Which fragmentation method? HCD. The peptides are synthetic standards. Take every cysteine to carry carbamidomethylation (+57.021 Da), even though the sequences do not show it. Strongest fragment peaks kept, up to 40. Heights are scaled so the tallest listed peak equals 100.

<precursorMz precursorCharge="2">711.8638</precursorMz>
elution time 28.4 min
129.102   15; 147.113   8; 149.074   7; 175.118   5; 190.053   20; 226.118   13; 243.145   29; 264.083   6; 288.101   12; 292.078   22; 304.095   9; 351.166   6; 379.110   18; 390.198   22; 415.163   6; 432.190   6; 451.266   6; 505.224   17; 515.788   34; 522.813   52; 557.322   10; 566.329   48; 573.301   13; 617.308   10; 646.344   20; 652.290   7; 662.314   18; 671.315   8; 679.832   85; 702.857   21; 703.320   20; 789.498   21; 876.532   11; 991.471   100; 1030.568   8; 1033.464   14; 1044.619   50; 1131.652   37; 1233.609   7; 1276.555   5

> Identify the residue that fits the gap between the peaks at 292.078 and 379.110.
That is a gap of 87.032, so it matches serine (S) (residue mass 87.032).

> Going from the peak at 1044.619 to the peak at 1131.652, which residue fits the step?
The distance between the peaks is 87.033, which fits the residue mass of serine (S), 87.032.

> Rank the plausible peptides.
MCSPASPKILYR (99%)

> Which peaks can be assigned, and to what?
  175.118 y1 +R
  451.266 y3 +LY
  789.498 y6 +PKI
  876.532 y7 +S
  1044.619 y9 +PA
  522.813 y9^2
  1131.652 y10 +S
  566.329 y10^2
  646.344 y11^2 +C
  292.078 b2 +MC
  379.110 b3 +S
  557.322 y10-H2O^2
  264.083 a2
  702.857 precursor-H2O^2